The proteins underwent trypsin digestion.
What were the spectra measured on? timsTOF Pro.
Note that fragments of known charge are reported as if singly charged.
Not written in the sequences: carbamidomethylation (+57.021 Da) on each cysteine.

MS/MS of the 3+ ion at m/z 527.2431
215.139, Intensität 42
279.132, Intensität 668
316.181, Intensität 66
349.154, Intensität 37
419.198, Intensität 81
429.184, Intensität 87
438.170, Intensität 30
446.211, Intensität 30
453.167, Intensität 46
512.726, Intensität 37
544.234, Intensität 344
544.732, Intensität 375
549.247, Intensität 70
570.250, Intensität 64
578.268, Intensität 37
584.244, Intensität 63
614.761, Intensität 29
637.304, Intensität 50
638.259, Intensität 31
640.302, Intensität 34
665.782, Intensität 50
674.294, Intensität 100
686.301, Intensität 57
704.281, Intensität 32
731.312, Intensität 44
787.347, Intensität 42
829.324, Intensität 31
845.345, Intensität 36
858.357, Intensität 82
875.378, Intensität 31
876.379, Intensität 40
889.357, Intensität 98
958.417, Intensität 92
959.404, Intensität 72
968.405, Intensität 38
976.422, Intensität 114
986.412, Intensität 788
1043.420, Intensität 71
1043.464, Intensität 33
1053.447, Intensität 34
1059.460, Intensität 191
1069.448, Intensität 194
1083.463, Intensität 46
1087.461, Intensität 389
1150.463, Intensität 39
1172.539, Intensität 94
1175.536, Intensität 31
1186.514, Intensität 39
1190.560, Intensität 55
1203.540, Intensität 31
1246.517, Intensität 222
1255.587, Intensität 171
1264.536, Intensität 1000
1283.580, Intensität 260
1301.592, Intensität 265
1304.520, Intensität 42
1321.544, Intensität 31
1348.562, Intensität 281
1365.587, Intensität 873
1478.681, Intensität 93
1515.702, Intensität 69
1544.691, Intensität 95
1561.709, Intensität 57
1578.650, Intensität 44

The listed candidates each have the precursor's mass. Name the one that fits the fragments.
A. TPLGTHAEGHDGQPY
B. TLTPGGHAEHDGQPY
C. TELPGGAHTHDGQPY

B, i.e. TLTPGGHAEHDGQPY. The matched b and y ions number 3 for A, 10 for B and 4 for C.

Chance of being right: 0.99
Marked peaks: b2 = 215.139, y2 = 279.132, b3 = 316.181, b12-H2O++ = 578.268, y11++ = 584.244, y13-H2O++ = 674.294, y14-NH3++ = 731.312, y7 = 845.345, y9 = 1053.447, y11-NH3 = 1150.463, y12-H2O = 1246.517, y12 = 1264.536, b13-H2O = 1283.580, b13 = 1301.592, y13-NH3 = 1348.562, y13 = 1365.587, y14 = 1478.681